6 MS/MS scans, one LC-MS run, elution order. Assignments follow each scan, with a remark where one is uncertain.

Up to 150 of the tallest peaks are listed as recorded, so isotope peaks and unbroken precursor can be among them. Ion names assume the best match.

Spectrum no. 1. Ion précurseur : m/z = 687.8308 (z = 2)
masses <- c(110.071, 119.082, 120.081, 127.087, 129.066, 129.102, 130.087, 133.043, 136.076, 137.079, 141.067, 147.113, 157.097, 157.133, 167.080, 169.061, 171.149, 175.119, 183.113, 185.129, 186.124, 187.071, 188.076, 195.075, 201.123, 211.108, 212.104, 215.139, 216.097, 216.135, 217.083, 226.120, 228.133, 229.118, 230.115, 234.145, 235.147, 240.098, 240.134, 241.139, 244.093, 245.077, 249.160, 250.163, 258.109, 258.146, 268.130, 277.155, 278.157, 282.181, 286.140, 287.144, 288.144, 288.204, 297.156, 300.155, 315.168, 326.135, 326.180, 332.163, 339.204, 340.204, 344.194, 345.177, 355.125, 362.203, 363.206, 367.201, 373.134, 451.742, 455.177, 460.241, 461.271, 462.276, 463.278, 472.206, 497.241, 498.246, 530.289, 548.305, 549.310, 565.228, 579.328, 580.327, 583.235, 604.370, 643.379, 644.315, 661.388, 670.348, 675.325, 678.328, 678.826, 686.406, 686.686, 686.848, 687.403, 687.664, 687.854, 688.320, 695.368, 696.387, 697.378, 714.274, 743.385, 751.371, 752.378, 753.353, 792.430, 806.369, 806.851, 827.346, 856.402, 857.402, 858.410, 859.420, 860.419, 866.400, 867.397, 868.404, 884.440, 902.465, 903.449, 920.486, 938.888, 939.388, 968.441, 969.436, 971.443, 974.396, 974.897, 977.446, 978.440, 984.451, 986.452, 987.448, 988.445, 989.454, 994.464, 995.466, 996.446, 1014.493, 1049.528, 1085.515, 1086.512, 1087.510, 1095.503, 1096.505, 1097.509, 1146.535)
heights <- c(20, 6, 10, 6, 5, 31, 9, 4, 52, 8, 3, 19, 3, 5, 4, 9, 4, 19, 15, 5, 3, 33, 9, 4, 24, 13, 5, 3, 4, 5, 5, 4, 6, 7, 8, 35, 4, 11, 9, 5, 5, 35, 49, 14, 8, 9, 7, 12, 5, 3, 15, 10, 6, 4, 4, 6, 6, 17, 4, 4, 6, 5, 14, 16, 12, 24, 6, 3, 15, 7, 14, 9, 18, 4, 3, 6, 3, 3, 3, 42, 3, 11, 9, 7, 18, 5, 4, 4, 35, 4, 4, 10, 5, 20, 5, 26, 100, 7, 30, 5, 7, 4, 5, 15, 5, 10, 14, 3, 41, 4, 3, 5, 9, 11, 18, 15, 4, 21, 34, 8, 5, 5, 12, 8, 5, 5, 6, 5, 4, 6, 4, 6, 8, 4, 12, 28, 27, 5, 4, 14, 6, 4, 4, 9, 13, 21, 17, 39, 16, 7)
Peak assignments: 147.113: y1, 234.145: y2, 362.203: y3, 461.271: y4, 548.305: y5, 661.388: y6, 792.430: y7, 920.486: y8, 1049.528: y9, 1146.535: y10, 229.118: b2, 326.135: b3, 455.177: b4, 583.235: b5, 714.274: b6, 129.102: y1-H2O, 130.087: y1-NH3, 216.135: y2-H2O, 344.194: y3-H2O, 345.177: y3-NH3, 530.289: y5-H2O, 643.379: y6-H2O, 451.742: y8-H2O^2, 211.108: b2-H2O, 565.228: b5-H2O, 201.123: a2, 297.156: internal SVQ-H2O, 315.168: internal SVQ, 332.163: internal MLS, 355.125: internal D(-18.01)EQ, 235.147: y2 isotope, 363.206: y3 isotope, 462.276: y4 isotope, 549.310: y5 isotope
Candidate sequences:
1. EVD(-18.01)EQMLSVQSK	favoured, 75%
2. EVDE(-18.01)QMLSVQSK	outside chance, 10%
The site of the modification is ambiguous.

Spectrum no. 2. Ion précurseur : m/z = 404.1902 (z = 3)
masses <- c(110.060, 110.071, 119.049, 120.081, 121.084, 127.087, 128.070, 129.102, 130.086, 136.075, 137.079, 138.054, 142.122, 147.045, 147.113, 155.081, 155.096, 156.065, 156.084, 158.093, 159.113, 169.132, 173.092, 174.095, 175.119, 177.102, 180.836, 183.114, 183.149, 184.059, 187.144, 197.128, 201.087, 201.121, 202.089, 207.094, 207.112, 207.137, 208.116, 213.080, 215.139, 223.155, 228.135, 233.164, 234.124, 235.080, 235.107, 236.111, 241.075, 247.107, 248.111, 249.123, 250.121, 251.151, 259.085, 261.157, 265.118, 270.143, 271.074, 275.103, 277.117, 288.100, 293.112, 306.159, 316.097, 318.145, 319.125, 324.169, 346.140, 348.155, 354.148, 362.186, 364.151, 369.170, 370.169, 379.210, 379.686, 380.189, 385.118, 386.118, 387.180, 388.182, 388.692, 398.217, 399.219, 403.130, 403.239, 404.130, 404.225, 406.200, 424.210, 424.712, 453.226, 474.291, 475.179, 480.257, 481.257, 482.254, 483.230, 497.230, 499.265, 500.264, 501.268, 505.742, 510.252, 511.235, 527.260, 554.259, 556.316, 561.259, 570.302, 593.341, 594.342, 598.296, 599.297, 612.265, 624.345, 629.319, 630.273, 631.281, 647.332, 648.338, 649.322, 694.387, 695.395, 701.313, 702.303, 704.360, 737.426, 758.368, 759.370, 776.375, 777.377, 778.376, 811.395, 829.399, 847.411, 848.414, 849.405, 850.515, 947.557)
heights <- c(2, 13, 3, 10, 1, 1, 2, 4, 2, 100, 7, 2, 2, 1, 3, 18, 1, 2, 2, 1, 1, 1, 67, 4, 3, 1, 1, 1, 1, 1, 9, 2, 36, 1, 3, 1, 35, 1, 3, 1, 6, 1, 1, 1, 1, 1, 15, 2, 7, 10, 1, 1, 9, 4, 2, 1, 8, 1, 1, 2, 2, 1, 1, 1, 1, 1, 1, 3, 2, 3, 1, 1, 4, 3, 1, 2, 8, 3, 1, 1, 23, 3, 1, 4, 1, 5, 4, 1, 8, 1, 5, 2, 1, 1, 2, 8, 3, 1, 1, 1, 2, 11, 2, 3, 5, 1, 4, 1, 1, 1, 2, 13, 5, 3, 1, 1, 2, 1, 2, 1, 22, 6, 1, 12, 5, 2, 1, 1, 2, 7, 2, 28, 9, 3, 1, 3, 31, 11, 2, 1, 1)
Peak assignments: 147.113: y1, 250.121: y2, 387.180: y3, 500.264: y4, 647.332: y5, 324.169: y5^2, 776.375: y6, 388.692: y6^2, 847.411: y7, 424.210: y7^2, 505.742: y8^2, 201.087: b2, 364.151: b3, 129.102: y1-H2O, 130.086: y1-NH3, 369.170: y3-H2O, 482.254: y4-H2O, 758.368: y6-H2O, 379.686: y6-H2O^2, 829.399: y7-H2O, 497.230: y8-NH3^2, 561.259: y9-H2O^2, 346.140: b3-H2O, 173.092: a2, 207.112: internal YA-CO, 213.080: internal HC-CO, 223.155: internal LH-CO, 233.164: internal FL-CO, 235.107: internal YA, 241.075: internal HC, 249.123: internal EF-CO, 251.151: internal LH, 261.157: internal FL, 265.118: internal EY-CO, 275.103: internal EY-H2O, 277.117: internal EF, 293.112: internal EY, 348.155: internal AEF, 398.217: internal FLH, 527.260: internal EFLH, 110.071: immonium H, 120.081: immonium F, 136.075: immonium Y, 121.084: immonium F isotope, 137.079: immonium Y isotope, 174.095: a2 isotope, 202.089: b2 isotope, 208.116: internal YA-CO isotope, 236.111: internal YA isotope, 380.189: y6-H2O^2 isotope, 388.182: y3 isotope, 399.219: internal FLH isotope, 424.712: y7^2 isotope, 501.268: y4 isotope, 648.338: y5 isotope, 759.370: y6-H2O isotope, 777.377: y6 isotope, 778.376: y6 2nd isotope, 848.414: y7 isotope
Candidate sequences:
1. AEYAEFLHCK	secure, 99%

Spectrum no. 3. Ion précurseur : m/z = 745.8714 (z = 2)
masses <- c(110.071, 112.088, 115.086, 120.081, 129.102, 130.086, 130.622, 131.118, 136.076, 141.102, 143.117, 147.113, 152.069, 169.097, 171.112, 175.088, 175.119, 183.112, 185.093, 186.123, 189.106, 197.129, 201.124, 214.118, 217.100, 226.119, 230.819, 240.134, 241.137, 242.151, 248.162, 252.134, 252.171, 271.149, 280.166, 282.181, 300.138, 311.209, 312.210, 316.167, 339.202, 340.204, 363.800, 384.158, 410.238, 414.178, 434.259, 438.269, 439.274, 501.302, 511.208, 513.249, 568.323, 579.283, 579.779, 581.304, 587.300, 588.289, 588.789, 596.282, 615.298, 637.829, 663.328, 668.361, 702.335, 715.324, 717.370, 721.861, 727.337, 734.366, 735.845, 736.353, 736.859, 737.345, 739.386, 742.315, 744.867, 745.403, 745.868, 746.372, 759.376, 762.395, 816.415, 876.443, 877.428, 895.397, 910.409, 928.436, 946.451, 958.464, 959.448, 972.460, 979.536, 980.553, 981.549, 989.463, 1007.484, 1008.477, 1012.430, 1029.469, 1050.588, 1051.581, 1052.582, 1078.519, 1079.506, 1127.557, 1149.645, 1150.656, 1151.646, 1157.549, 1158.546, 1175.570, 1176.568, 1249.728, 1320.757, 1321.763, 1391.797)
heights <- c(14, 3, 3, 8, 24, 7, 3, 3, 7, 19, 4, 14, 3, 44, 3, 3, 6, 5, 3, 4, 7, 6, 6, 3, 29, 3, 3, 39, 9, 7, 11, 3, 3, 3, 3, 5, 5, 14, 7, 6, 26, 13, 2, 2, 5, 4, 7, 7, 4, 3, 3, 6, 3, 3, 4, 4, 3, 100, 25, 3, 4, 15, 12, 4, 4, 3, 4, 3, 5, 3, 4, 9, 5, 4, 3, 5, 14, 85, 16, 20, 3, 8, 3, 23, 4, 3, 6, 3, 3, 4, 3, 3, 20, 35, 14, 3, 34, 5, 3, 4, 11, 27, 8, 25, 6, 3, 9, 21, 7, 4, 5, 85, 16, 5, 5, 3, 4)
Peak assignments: 147.113: y1, 248.162: y2, 434.259: y4, 663.328: y6, 762.395: y7, 876.443: y8, 1007.484: y9, 1078.519: y10, 1175.570: y11, 588.289: y11^2, 637.829: y12^2, 217.100: b2, 316.167: b3, 615.298: b6, 129.102: y1-H2O, 130.086: y1-NH3, 989.463: y9-H2O, 1157.549: y11-H2O, 1158.546: y11-NH3, 579.283: y11-H2O^2, 579.779: y11-NH3^2, 189.106: a2, 587.300: a6, 737.345: precursor-NH3^2, 745.868: precursor^2, 141.102: internal PA-CO, 169.097: internal PA, 183.112: internal VT-H2O, 186.123: internal NV-CO, 197.129: internal VP, 201.124: internal VT, 214.118: internal NV, 300.138: internal CVP, 414.178: internal PAMN, 513.249: internal PAMNV, 588.789: y11^2 isotope, 746.372: precursor^2 isotope, 1176.568: y11 isotope
Candidate sequences:
1. LCVPAMNVNDSVTK	secure, 99%

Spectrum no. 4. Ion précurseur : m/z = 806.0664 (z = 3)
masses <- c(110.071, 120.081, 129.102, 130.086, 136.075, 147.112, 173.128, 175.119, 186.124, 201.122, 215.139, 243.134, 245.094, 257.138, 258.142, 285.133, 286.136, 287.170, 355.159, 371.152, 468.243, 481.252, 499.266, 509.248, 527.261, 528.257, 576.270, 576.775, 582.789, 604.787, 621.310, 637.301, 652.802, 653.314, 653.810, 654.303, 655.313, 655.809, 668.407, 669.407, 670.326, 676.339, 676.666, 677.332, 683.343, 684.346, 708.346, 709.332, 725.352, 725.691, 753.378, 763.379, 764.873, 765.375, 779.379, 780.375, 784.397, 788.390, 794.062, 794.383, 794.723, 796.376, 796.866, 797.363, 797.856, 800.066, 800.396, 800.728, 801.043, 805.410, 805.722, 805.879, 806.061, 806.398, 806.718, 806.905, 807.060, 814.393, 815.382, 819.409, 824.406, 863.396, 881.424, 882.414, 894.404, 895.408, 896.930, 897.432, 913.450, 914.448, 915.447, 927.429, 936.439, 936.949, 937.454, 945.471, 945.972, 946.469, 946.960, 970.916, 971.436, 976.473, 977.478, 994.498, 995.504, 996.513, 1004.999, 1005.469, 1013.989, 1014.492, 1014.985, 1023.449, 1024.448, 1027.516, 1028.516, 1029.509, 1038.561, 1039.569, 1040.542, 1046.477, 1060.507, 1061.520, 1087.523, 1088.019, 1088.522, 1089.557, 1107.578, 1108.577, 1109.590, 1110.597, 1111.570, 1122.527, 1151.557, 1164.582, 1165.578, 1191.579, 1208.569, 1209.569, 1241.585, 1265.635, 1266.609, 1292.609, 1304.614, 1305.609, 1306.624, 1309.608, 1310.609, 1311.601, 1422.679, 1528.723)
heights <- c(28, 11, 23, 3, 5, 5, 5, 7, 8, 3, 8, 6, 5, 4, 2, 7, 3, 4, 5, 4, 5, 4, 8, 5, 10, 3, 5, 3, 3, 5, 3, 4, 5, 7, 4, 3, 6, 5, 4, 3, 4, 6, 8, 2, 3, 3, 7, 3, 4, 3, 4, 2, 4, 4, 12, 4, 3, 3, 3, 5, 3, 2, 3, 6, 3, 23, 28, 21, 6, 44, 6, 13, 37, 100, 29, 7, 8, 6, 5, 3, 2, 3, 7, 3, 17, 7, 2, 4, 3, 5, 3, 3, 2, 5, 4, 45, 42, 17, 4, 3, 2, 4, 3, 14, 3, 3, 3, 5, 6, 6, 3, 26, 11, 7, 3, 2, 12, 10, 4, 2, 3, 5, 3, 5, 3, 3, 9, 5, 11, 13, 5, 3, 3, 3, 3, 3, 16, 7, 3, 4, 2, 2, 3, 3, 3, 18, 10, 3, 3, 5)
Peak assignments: 175.119: y1, 637.301: y5, 708.346: y6, 779.379: y7, 894.404: y8, 1023.449: y9, 1151.557: y10, 576.270: y10^2, 1208.569: y11, 604.787: y11^2, 1309.608: y12, 655.313: y12^2, 1422.679: y13, 896.930: y16^2, 945.471: y17^2, 1013.989: y18^2, 676.339: y18^3, 1087.523: y19^2, 243.134: b2, 527.261: b4, 881.424: b7, 994.498: b8, 1107.578: b9, 1265.635: b11, 819.409: b14^2, 1292.609: y12-NH3, 936.949: y17-NH3^2, 1004.999: y18-H2O^2, 1005.469: y18-NH3^2, 509.248: b4-H2O, 863.396: b7-H2O, 976.473: b8-H2O, 1089.557: b9-H2O, 753.378: b13-NH3^2, 215.139: a2, 499.266: a4, 800.066: precursor-H2O^3, 186.124: internal GK, 257.138: internal FH-CO, 285.133: internal FH, 287.170: internal TGK, 355.159: internal PEQ, 468.243: internal PEQL, 110.071: immonium H, 120.081: immonium F, 136.075: immonium Y, 286.136: internal FH isotope, 576.775: y10^2 isotope, 655.809: y12^2 isotope, 800.396: precursor-H2O^3 isotope, 800.728: precursor-H2O^3 2nd isotope, 895.408: y8 isotope, 897.432: y16^2 isotope, 937.454: y17-NH3^2 isotope, 945.972: y17^2 isotope, 946.469: y17^2 2nd isotope, 977.478: b8-H2O isotope, 995.504: b8 isotope, 996.513: b8 2nd isotope, 1014.492: y18^2 isotope, 1024.448: y9 isotope, 1088.019: y19^2 isotope, 1088.522: y19^2 2nd isotope, 1108.577: b9 isotope, 1209.569: y11 isotope, 1310.609: y12 isotope
Candidate sequences:
1. Q(+0.98)LFHPEQLITGKEDAANNYAR	secure, 99%

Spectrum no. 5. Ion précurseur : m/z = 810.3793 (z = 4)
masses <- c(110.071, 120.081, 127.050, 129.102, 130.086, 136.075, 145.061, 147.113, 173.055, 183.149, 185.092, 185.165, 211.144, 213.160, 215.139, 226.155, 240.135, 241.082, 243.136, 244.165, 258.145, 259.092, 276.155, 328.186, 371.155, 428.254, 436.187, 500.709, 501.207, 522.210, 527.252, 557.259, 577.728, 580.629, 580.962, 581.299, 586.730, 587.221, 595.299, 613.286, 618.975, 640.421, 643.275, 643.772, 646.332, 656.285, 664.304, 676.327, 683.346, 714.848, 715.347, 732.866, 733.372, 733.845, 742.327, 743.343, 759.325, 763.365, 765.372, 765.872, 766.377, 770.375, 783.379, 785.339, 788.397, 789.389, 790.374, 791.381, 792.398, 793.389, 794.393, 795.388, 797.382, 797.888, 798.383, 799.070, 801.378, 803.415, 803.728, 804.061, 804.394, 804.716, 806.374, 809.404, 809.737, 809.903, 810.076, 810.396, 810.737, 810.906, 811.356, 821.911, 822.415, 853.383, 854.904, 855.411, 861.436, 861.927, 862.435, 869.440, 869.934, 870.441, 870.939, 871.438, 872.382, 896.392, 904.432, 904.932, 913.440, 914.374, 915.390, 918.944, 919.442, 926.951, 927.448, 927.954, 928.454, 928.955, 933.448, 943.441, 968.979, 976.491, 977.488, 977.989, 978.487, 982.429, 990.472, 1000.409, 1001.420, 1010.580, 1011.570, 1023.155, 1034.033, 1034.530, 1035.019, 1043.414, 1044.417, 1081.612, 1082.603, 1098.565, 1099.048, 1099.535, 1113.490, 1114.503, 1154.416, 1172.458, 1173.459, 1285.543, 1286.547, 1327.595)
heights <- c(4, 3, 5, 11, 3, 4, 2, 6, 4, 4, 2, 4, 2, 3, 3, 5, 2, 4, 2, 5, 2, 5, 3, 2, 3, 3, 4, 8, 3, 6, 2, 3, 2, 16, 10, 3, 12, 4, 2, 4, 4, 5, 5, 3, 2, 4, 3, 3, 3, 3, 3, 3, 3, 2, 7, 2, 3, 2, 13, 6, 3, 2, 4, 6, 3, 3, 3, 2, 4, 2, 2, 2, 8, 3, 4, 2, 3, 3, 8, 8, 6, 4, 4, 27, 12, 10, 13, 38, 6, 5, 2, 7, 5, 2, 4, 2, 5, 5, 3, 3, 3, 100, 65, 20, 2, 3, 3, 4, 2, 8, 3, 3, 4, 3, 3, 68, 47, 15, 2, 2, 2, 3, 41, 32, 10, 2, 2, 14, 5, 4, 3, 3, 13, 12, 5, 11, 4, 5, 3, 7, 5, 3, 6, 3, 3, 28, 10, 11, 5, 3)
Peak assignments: none
Candidate sequences: none found

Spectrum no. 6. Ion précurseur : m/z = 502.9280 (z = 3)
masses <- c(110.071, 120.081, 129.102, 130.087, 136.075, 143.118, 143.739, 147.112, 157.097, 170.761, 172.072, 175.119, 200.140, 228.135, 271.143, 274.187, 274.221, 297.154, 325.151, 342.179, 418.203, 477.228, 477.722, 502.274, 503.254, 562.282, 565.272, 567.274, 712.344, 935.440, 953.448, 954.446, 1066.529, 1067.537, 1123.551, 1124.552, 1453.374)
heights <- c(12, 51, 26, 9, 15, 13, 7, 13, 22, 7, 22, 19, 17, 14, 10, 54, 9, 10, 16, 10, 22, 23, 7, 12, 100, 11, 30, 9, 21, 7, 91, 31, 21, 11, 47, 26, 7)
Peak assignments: 175.119: y1, 418.203: y3, 565.272: y4, 712.344: y5, 953.448: y8, 477.228: y8^2, 1066.529: y9, 1123.551: y10, 562.282: y10^2, 157.097: b2, 271.143: b3, 935.440: y8-H2O, 129.102: a2, 172.072: internal GN, 200.140: internal NL-CO, 228.135: internal NL, 342.179: internal GNLG, 120.081: immonium F, 954.446: y8 isotope, 1067.537: y9 isotope, 1124.552: y10 isotope
Candidate sequences:
1. VGNLGLAT(-18.01)SFFNER	uncertain, 55%
2. VGNLGLATS(-18.01)FFNER	outside chance, 30%
The site of the modification is ambiguous.

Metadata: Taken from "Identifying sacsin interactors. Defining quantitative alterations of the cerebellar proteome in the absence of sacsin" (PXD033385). The study's record names Homo sapiens and Mus musculus. Conditions of this sample: strain: C57BL/6; material: cerebellum; genotype: wild type; extract: whole tissue lysate (8 M urea); method: Orbitrap Exploris 480. The enzyme used for digestion was trypsin. Which fragmentation method? HCD.